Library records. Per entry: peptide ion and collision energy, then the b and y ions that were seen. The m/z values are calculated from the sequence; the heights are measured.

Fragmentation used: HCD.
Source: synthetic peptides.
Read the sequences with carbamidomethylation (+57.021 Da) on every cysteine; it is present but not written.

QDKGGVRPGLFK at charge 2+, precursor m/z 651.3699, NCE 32
#1 147.113, int 410 "y1"
#2 244.093, int 120 "b2"
#3 294.181, int 390 "y2"
#4 429.209, int 40 "b4"
#5 465.780, int 130 "y9 2+"
#6 529.827, int 760 "y10 2+"
#7 561.340, int 280 "y5"
#8 578.317, int 470 "b11 2+"
#9 587.341, int 250 "y11 2+"
#10 717.441, int 140 "y6"
#11 741.400, int 70 "b7"
#12 816.509, int 70 "y7"
#13 873.531, int 180 "y8"
#14 930.552, int 1000 "y9"
#15 1008.559, int 70 "b10"
#16 1058.647, int 360 "y10"
#17 1155.627, int 80 "b11"
#18 1173.674, int 90 "y11"

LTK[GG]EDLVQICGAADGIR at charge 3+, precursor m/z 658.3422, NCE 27
#1 175.119, int 80 "y1"
#2 215.139, int 80 "b2"
#3 288.203, int 20 "y2"
#4 345.224, int 300 "y3"
#5 407.719, int 30 "b6 2+"
#6 410.193, int 290 "y8 2+"
#7 457.253, int 90 "b7 2+"
#8 460.251, int 120 "y4"
#9 466.735, int 150 "y9 2+"
#10 521.282, int 170 "b8 2+"
#11 530.764, int 80 "y10 2+"
#12 531.289, int 260 "y5"
#13 577.824, int 40 "b9 2+"
#14 580.298, int 10 "y11 2+"
#15 586.320, int 40 "b4"
#16 602.326, int 170 "y6"
#17 659.347, int 980 "y7"
#18 701.346, int 90 "b5"
#19 814.430, int 340 "b6"
#20 819.378, int 1000 "y8"
#21 879.944, int 30 "y15 2+"
#22 913.499, int 290 "b7"
#23 930.468, int 30 "y16 2+"
#24 932.462, int 510 "y9"
#25 1041.557, int 270 "b8"
#26 1060.520, int 140 "y10"
#27 1154.642, int 60 "b9"
#28 1159.589, int 10 "y11"

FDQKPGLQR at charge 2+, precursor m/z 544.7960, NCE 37
#1 175.119, int 80 "y1"
#2 263.103, int 70 "b2"
#3 285.672, int 50 "y5 2+"
#4 303.178, int 20 "y2"
#5 349.719, int 30 "y6 2+"
#6 391.161, int 30 "b3"
#7 416.262, int 10 "y3"
#8 471.262, int 20 "y8 2+"
#9 473.283, int 50 "y4"
#10 570.336, int 1000 "y5"
#11 698.431, int 120 "y6"
#12 826.489, int 50 "y7"
#13 941.516, int 30 "y8"

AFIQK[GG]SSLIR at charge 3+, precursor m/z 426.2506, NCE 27
#1 175.119, int 310 "y1"
#2 219.113, int 620 "b2"
#3 288.203, int 370 "y2"
#4 332.197, int 110 "b3"
#5 401.287, int 330 "y3"
#6 409.248, int 120 "y6 2+"
#7 460.255, int 70 "b4"
#8 473.277, int 280 "y7 2+"
#9 488.319, int 660 "y4"
#10 529.819, int 530 "y8 2+"
#11 575.351, int 1000 "y5"
#12 603.354, int 50 "y9 2+"
#13 817.489, int 500 "y6"
#14 945.548, int 220 "y7"

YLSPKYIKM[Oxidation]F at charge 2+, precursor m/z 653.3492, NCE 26
#1 166.086, int 410 "y1"
#2 277.155, int 730 "b2"
#3 313.122, int 510 "y2"
#4 364.187, int 420 "b3"
#5 441.217, int 270 "y3"
#6 471.760, int 260 "y7 2+"
#7 515.276, int 1000 "y8 2+"
#8 554.301, int 70 "y4"
#9 570.810, int 250 "b9 2+"
#10 571.818, int 210 "y9 2+"
#11 589.334, int 90 "b5"
#12 752.398, int 160 "b6"
#13 865.482, int 450 "b7"
#14 942.512, int 810 "y7"
#15 993.577, int 790 "b8"
#16 1029.544, int 900 "y8"